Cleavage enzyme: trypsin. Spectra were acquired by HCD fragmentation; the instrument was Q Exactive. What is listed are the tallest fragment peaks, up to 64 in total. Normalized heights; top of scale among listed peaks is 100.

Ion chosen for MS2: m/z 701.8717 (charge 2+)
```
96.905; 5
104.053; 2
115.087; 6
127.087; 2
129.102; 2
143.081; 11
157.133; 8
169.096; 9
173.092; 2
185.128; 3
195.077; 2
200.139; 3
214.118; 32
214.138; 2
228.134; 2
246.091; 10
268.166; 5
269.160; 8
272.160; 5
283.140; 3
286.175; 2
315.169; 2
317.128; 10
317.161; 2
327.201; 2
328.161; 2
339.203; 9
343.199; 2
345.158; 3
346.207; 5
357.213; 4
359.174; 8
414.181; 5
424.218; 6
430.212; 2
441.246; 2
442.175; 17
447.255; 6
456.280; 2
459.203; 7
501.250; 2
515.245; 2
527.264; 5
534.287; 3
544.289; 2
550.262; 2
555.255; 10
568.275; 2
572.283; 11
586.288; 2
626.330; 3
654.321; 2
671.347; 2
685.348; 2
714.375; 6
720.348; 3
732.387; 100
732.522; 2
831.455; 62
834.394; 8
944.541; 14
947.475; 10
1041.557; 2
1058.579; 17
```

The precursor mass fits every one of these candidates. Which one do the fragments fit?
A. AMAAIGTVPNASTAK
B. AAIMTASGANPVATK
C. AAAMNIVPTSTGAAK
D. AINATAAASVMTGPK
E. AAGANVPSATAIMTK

It is C, AAAMNIVPTSTGAAK.

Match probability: 99%
Fragment assignments:
- Imm-M, 104.053
- a2, 115.087
- y1-H2O, 129.102
- b2, 143.081
- y2-H2O, 200.139
- b3, 214.118
- int NI, 228.134
- int MN, 246.091
- y3-NH3, 272.160
- int AMN, 317.128
- a4, 317.161
- int NIV, 327.201
- b4, 345.158
- y4, 346.207
- int MNI, 359.174
- int AMNI, 430.212
- b5-NH3, 442.175
- y5, 447.255
- b5, 459.203
- int PTSTGA, 515.245
- y6, 534.287
- a6, 544.289
- b6-NH3, 555.255
- b6, 572.283
- b7-NH3, 654.321
- b7, 671.347
- y8-H2O, 714.375
- y8, 732.387
- y9, 831.455
- y10, 944.541
- y11-NH3, 1041.557
- y11, 1058.579